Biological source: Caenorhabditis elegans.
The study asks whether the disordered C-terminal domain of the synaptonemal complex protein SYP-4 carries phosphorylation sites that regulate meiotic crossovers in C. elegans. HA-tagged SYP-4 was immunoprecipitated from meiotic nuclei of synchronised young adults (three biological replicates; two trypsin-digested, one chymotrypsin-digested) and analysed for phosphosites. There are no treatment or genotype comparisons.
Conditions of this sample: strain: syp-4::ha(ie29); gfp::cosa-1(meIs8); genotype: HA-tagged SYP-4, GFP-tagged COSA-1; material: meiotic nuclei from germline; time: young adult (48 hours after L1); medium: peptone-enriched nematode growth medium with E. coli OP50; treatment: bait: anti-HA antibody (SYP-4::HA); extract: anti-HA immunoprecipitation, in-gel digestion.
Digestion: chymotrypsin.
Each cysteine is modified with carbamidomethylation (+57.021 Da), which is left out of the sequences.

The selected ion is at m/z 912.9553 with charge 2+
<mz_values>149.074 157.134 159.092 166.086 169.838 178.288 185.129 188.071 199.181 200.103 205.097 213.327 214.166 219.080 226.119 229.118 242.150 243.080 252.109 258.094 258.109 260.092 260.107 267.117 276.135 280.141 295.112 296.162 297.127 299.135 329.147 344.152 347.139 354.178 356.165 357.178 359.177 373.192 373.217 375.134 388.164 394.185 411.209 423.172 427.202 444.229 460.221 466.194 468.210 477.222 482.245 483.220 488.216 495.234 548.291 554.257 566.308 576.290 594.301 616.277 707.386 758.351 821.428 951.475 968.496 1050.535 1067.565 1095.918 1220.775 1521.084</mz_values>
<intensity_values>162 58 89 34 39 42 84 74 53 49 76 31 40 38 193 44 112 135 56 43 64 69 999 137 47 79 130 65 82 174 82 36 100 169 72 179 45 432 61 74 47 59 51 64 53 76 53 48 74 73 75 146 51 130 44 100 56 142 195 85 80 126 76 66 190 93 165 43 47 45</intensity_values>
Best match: AAHNTVINFVPQQEAW (almost certain)
Chemical formula: C83H121N23O24 | Theoretical neutral mass: 1823.8955 Da | Error: +0.3 ppm | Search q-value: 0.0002 | Neutral mass: 1823.896 Da | Specificity: one end was not made by the enzyme | Stretches of unproven order: A1-H3, P11-E14
Peak identities:
imm. W 159.092
y1 205.097
y2 276.135
b3 280.141
internal QEA 329.147
internal PQQ 354.178
b4 394.185
b5-H2O 477.222
internal PQQE 483.220
b5 495.234
internal PQQEA 554.257
a6 566.308
b6-H2O 576.290
b6 594.301
b7 707.386
y6 758.351
b8 821.428
b9-NH3 951.475
b9 968.496
b10-NH3 1050.535
b10 1067.565